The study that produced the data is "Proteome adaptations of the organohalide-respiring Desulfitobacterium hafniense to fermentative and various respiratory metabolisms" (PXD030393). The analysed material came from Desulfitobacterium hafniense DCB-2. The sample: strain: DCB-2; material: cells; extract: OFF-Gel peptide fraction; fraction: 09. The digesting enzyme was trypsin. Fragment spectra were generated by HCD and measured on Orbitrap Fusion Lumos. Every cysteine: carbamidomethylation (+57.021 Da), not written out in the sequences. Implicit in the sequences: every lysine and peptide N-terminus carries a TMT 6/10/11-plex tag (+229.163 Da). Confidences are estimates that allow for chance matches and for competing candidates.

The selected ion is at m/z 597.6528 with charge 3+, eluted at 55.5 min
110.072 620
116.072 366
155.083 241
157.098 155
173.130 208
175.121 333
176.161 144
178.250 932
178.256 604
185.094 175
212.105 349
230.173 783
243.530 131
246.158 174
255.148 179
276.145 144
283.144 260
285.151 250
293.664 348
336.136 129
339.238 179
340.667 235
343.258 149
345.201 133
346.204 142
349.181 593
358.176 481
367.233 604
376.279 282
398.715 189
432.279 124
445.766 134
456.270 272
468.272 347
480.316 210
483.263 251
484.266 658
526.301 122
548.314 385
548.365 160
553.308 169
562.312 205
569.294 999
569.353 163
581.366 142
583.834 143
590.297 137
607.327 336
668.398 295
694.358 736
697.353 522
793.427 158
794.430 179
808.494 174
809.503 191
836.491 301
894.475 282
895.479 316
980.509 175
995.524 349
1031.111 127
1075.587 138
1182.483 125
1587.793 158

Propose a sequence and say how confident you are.
#1 HSDQVTTVSPTYAR - very strong

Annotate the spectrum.
569.294 is b3 | 230.173 is cleaved tag | 694.358 is y6 | 110.072 is immonium H | 367.233 is b1 | 349.181 is b4++ | 697.353 is b4 | 995.524 is y9 | 607.327 is y5 | 175.121 is y1 | 895.479 is y8 13C | 894.475 is y8 | 285.151 is b3++ | 340.667 is b4-NH3++ | 398.715 is b5++ | 339.238 is a1 | 980.509 is b7-H2O | 246.158 is y2 | 793.427 is y7 | 276.145 is b3-H2O++ | 590.297 is y5-NH3